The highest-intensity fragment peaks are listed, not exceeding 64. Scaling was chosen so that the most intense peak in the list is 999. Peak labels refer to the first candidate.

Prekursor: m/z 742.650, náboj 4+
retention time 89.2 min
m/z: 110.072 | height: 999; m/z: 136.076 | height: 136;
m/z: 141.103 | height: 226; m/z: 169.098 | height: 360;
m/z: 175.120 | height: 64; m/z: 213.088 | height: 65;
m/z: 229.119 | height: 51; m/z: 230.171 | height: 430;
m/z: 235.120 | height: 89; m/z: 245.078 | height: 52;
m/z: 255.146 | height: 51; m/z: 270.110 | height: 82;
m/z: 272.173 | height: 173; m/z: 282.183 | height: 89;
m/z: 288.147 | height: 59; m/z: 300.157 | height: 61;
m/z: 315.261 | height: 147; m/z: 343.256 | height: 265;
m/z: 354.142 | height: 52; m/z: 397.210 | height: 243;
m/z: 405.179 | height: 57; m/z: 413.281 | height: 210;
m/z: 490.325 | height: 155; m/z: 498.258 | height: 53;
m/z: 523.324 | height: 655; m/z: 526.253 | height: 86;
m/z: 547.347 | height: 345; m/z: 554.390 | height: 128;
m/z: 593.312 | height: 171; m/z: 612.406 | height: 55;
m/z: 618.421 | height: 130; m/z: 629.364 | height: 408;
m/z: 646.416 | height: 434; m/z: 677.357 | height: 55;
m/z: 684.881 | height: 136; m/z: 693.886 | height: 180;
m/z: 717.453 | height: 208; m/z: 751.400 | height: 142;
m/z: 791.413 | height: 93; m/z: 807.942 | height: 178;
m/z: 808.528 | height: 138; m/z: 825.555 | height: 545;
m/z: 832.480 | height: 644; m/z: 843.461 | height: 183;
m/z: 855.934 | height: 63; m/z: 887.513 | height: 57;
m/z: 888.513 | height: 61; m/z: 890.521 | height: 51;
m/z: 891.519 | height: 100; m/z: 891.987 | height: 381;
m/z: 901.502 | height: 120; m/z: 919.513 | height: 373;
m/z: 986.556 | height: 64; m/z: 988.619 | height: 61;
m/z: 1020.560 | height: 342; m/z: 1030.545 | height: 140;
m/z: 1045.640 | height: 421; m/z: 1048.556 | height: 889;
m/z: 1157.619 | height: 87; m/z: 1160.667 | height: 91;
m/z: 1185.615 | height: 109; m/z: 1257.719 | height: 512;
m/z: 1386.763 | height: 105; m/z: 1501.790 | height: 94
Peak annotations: 175.120 y1 +R, 272.173 y2 +P, 825.555 y5 +PVK(tmt), 413.281 y5++, 988.619 y6 +Y, 1045.640 y7 +G, 523.324 y7++, 1160.667 y8 +D, 1257.719 y9 +P, 629.364 y9++, 1386.763 y10 +E, 693.886 y10++, 1501.790 y11 +D, 751.400 y11++, 807.942 y12++ +L, 843.461 y13++ +A, 891.987 y14++ +P, 343.256 b1 +(tmt)-I, 490.325 b2 +F, 547.347 b3 +G, 646.416 b4 +V, 717.453 b5 +A, 832.480 b6 +D, 919.513 b7 +S, 1048.556 b8 +E, 1185.615 b9 +H, 593.312 b9++, 677.357 b11++ +PA, 791.413 b13++ +LD, 855.934 b14++ +E, 255.146 y2-NH3, 612.406 y3-NH3, 808.528 y5-NH3, 684.881 y10-H2O++, 901.502 b7-H2O, 1030.545 b8-H2O, 315.261 a1, 618.421 a4, 891.519 a7, 1020.560 a8, 1157.619 a9, 141.103 int PA-CO, 169.098 int PA, 213.088 int PD, 229.119 int LD, 235.120 int HP, 245.078 int DE, 270.110 int PDG, 282.183 int PAL, 300.157 int ALD, 354.142 int SEH, 397.210 int PALD, 526.253 int PALDE, 554.390 int PVK(tmt), 110.072 immonium H, 136.076 immonium Y, 230.171 whole tag
Best match: (tmt)-IFGVADSEHPALDEPDGYPVK(tmt)PR - firm, 99%
Elemental formula: C129[13C]8H209N31[15N]2O40
Monoisotopic mass: 2966.5544 Da
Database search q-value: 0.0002
Taxon: Desulfitobacterium hafniense
Neutral mass: 2966.571 Da
Order not fixed by the main ion series: P19-K21

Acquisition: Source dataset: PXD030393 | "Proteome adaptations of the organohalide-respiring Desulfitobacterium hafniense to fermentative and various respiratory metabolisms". The sample derives from Desulfitobacterium hafniense DCB-2. Recorded for this sample: strain: DCB-2; material: cells; extract: OFF-Gel peptide fraction; fraction: 02. Digestion enzyme: trypsin. Spectra were recorded on Orbitrap Fusion Lumos using HCD fragmentation.